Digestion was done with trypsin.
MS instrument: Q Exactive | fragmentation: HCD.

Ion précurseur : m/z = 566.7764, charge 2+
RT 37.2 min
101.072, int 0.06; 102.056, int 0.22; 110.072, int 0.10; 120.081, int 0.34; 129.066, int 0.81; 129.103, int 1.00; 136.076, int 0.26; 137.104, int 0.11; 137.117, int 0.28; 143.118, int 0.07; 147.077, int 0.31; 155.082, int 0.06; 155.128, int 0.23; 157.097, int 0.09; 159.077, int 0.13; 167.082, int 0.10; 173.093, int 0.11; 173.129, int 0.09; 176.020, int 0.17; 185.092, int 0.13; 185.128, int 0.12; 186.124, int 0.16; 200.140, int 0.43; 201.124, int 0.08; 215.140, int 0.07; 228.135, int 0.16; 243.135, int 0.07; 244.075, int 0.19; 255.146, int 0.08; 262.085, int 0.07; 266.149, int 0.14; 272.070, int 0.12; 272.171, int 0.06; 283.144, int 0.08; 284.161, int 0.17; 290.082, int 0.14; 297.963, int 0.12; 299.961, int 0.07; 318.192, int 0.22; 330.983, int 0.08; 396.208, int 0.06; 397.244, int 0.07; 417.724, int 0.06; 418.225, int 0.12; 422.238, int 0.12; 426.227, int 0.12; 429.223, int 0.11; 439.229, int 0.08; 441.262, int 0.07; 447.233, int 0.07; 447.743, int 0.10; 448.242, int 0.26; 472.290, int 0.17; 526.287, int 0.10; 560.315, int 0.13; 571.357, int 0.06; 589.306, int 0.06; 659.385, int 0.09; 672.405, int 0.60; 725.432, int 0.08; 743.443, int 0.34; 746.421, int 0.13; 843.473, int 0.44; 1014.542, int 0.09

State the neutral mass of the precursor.
1131.538 Da = 2 × (m/z − 1.00728).

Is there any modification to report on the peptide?
Yes. On the peptide: carbamidomethylation on C2 and a heavy SILAC label on K9.

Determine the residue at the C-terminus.
The residue is lysine (K).

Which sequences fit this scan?
EC[Carbamidomethyl]PSVLEYK[Label:13C(6)15N(2)] (near certain, 99%)

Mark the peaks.
| m/z | ion |
|---|---|
| 102.056 | a1 |
| 136.076 | imm(Y) |
| 137.117 | y1-18 |
| 155.128 | y1 |
| 262.085 | a2 |
| 266.149 | int PSV-18 |
| 272.070 | b2-18 |
| 284.161 | int PSV |
| 290.082 | b2 |
| 318.192 | y2 |
| 397.244 | int PSVL |
| 422.238 | y7^2+ |
| 429.223 | y3-18 |
| 447.233 | y3 |
| 526.287 | int PSVLE |
| 560.315 | y4 |
| 659.385 | y5 |
| 746.421 | y6 |
| 843.473 | y7 |

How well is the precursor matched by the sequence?
Compared with the calculated m/z (566.7754), the error amounts to +1.8 ppm.

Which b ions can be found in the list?
b2.

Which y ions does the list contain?
y1, y2, y3, y4, y5, y6 and y7.

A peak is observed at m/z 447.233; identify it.
The peak at m/z 447.233 is assigned to y3, which represents the last 3 residues (EYK), charge 1+.